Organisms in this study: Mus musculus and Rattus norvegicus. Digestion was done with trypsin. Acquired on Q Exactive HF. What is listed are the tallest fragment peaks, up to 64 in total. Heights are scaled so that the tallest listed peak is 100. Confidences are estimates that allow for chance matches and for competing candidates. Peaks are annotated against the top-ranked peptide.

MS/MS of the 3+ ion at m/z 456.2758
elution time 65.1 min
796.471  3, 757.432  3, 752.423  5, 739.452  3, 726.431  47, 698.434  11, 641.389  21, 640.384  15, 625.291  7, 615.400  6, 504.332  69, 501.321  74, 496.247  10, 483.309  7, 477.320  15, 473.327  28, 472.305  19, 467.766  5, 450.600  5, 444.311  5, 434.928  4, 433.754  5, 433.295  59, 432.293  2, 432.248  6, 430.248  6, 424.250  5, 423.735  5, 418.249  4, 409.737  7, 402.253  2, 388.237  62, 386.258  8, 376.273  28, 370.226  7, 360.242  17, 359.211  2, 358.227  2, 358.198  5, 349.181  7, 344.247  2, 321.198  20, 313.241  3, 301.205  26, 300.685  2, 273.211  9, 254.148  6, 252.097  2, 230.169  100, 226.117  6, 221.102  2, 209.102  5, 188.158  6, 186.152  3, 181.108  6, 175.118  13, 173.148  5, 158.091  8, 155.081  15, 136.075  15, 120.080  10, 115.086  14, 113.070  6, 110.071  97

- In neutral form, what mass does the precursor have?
  1365.806 Da, from (m/z − 1.00728) × 3.

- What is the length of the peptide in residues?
  The peptide is 9 residues long.

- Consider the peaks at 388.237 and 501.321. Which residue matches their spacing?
  It works out to 113.084, which fits leucine or isoleucine (L/I) (residue mass 113.084).

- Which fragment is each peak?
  {"376.273": "y(1)", "433.295": "y(2)", "504.332": "y(3)", "641.389": "y(4)", "321.198": "y(4)^2", "433.754": "y(6)^2", "301.205": "b(1)", "388.237": "b(2)", "501.321": "b(3)", "726.431": "b(5)", "432.248": "b(6)^2", "467.766": "b(7)^2", "752.423": "y(5)-NH3", "370.226": "b(2)-H2O", "483.309": "b(3)-H2O", "423.735": "b(6)-NH3^2", "273.211": "a(1)", "360.242": "a(2)", "473.327": "a(3)", "698.434": "a(5)", "450.600": "parent-NH3^3", "181.108": "int(HA-CO)", "209.102": "int(HA)", "226.117": "int(PQ)", "110.071": "immonium H", "230.169": "tag ion"}

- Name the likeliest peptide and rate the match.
  (tmt)-ASLPQHAGK(tmt) [0.99]

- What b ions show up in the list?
  b1, b2, b3, b5, b6 and b7.

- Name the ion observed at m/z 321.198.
  The annotation at m/z 321.198 is y(4)^2, which stands for the last 4 residues (HAGK), charge 2+.